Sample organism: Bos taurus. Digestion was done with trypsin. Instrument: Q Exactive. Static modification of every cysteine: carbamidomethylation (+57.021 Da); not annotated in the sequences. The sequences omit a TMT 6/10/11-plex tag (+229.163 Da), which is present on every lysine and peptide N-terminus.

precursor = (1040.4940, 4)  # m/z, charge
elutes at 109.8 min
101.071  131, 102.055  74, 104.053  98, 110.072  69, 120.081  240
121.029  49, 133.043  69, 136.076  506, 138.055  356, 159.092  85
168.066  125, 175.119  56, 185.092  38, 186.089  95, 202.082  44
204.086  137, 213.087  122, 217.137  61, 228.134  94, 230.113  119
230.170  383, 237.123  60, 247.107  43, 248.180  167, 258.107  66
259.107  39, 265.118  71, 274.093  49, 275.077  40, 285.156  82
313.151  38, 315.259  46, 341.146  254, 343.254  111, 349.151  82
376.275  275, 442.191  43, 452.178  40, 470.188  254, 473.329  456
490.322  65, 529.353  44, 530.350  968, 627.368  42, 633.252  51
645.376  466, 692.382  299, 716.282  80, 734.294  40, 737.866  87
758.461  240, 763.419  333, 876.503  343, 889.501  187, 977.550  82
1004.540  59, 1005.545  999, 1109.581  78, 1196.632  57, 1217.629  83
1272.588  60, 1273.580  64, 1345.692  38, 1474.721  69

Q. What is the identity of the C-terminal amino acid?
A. That is lysine (K).

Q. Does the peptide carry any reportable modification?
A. Negative.

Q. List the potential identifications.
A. IFSDALEPDQEYTYGQVVQFECNSGYMLDGPK
Est. probability: 99%

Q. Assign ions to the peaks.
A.
mz,ion
376.275,y1
473.329,y2
530.350,y3
645.376,y4
758.461,y5
889.501,y6
1109.581,y8
343.254,b1
490.322,b2
692.382,b4
763.419,b5
876.503,b6
1005.545,b7
1217.629,b9
1345.692,b10
1474.721,b11
627.368,y4-H2O
315.259,a1
977.550,a7
185.092,PD-CO internal
186.089,GQ internal
202.082,NS internal
213.087,PD internal
228.134,QV internal
230.113,QE-CO internal
237.123,YT-CO internal
247.107,YT-H2O internal
258.107,QE internal
265.118,YT internal
285.156,GQV internal
341.146,PDQ internal
349.151,YGQ internal
470.188,EPDQ internal
633.252,PDQEY internal
734.294,PDQEYT internal
101.071,imm Q
102.055,imm E
104.053,imm M
120.081,imm F
133.043,imm C(cam)
136.076,imm Y
230.170,cleaved tag

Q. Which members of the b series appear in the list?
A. b1, b2, b4, b5, b6, b7, b9, b10 and b11.

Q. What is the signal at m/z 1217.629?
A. The ion b9 accounts for m/z 1217.629: the first 9 residues (IFSDALEPD), charge 1+.

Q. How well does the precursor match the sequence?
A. The m/z should be 1040.4984 in theory, so the error is -4.2 ppm.